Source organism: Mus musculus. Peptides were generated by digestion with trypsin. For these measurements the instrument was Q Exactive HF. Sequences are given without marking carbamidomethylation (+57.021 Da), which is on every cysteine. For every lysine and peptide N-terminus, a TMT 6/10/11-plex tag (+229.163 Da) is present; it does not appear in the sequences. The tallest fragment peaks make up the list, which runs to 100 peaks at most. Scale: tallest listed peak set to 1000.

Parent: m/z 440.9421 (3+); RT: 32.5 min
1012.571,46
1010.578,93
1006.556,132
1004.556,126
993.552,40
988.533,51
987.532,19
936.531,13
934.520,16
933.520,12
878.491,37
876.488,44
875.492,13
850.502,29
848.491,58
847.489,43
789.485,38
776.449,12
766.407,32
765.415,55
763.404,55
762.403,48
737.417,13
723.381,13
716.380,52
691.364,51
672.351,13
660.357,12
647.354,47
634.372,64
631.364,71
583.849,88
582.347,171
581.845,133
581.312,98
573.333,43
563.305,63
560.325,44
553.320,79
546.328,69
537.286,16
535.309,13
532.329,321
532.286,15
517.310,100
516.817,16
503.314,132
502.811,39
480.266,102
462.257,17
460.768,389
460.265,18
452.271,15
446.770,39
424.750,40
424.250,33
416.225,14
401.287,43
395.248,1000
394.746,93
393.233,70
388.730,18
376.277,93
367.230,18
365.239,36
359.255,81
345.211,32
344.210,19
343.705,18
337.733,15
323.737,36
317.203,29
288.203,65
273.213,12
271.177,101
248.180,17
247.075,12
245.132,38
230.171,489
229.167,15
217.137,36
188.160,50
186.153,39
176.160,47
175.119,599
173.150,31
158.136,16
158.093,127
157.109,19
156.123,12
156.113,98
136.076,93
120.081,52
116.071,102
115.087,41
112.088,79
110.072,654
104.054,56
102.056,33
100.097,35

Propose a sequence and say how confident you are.
SKDMIIR [99%]

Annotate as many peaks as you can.
Imm-M 104.05
Imm-R-17 112.09
y(1)-18 157.11
y(1)-17 158.09
y(1) 175.12
intact tag 230.17
y(2)-17 271.18
y(2) 288.20
b(1) 317.20
b(2)(2+) 337.73
b(3)(2+) 395.25
y(3) 401.29
b(4)(2+) 460.77
y(6)(2+) 502.81
b(5)(2+) 517.31
y(4) 532.33
y(5) 647.35
b(3) 789.49

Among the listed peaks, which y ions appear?
y1, y2, y3, y4, y5 and y6.

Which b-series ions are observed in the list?
b1, b2, b3, b4 and b5.